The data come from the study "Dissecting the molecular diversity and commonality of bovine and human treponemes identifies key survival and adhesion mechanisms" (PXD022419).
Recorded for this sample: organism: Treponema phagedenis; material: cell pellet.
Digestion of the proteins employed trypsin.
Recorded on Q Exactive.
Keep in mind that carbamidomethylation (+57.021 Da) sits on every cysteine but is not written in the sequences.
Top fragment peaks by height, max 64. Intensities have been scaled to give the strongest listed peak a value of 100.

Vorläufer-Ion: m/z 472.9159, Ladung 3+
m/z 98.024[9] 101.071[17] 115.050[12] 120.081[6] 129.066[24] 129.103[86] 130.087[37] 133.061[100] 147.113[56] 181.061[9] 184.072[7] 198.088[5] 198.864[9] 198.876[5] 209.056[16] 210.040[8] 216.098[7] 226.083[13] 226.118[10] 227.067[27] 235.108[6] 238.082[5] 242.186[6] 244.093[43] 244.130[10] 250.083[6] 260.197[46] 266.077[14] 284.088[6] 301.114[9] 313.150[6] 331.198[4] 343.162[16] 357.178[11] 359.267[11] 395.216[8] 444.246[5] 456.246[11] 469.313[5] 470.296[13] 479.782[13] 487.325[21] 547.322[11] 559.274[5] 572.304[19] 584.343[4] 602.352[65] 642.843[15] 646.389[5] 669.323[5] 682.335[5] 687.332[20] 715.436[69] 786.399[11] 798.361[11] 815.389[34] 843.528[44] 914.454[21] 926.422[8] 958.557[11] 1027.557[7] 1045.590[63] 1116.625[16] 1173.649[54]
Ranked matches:
1. DQGASDKIDQVLK [very strong, 98%]
Modifications: none; Calculated mass: 1415.7256 Da; Share of listed intensity explained: 71%; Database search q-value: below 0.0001; Source protein: Oxaloacetate decarboxylase alpha chain (oadA, A0A0B7GW12)
Identified fragments:
m/z 98.024[9] [none] 101.071[17] [immonium Q] 115.050[12] [none] 120.081[6] [none] 129.066[24] [internal GA] 129.103[86] [y1-18] 130.087[37] [y1-17] 133.061[100] [none] 147.113[56] [y1] 181.061[9] [none] 184.072[7] [none] 198.088[5] [none] 198.864[9] [none] 198.876[5] [none] 209.056[16] [none] 210.040[8] [none] 216.098[7] [a2] 226.083[13] [b2-18] 226.118[10] [none] 227.067[27] [b2-17] 235.108[6] [none] 238.082[5] [none] 242.186[6] [y2-18] 244.093[43] [b2] 244.130[10] [internal DK] 250.083[6] [none] 260.197[46] [y2] 266.077[14] [none] 284.088[6] [b3-17] 301.114[9] [b3] 313.150[6] [none] 331.198[4] [none] 343.162[16] [internal DQV] 357.178[11] [internal IDQ] 359.267[11] [y3] 395.216[8] [none] 444.246[5] [internal SDKI] 456.246[11] [internal IDQV] 469.313[5] [y4-18] 470.296[13] [y4-17] 479.782[13] [y8^2+] 487.325[21] [y4] 547.322[11] [none] 559.274[5] [none] 572.304[19] [none] 584.343[4] [y5-18] 602.352[65] [y5] 642.843[15] [y12-17^2+] 646.389[5] [none] 669.323[5] [none] 682.335[5] [none] 687.332[20] [none] 715.436[69] [y6] 786.399[11] [none] 798.361[11] [b8-17] 815.389[34] [b8] 843.528[44] [y7] 914.454[21] [none] 926.422[8] [none] 958.557[11] [y8] 1027.557[7] [none] 1045.590[63] [y9] 1116.625[16] [y10] 1173.649[54] [y11]